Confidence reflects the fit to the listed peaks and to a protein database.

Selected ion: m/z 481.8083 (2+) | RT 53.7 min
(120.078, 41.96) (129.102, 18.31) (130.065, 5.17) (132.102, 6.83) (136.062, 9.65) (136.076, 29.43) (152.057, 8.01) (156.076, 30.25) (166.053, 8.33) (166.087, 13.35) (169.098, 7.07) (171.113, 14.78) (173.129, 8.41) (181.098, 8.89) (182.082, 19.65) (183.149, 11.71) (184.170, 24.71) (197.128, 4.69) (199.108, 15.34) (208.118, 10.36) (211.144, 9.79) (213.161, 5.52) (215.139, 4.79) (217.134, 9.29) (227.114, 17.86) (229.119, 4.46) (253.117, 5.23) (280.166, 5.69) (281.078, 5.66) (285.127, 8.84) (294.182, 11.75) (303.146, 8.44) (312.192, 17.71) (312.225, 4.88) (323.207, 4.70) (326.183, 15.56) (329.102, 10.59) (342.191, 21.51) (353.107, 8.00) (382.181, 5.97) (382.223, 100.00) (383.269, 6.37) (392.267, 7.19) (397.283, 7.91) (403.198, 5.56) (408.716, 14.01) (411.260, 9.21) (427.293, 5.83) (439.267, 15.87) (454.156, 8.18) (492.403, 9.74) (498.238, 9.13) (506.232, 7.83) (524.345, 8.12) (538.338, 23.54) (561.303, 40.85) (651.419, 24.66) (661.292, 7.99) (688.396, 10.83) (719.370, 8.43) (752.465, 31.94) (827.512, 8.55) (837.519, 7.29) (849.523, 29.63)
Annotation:
y1+ 156.076
a2+ 183.149
b2+ 211.144
y2+ 227.114
b3-H2O+ 294.182
b3+ 312.192
y3+ 326.183
int PTIV 411.260
int TIVI 427.293
y4+ 439.267
b5+ 524.345
y5+ 538.338
y6+ 651.419
y7+ 752.465
y8+ 849.523
Assignment: LPTIVIVAH, 99%
PTMs: none; Formula: C46H79N11O11; Mass error: +6.2 ppm; Organism: Homo sapiens; Precursor neutral mass: 961.602 Da; Order not shown by the fragments: none

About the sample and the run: Sample from Homo sapiens. These are peptides measured without any protease digest. Mass spectrometer: Q Exactive.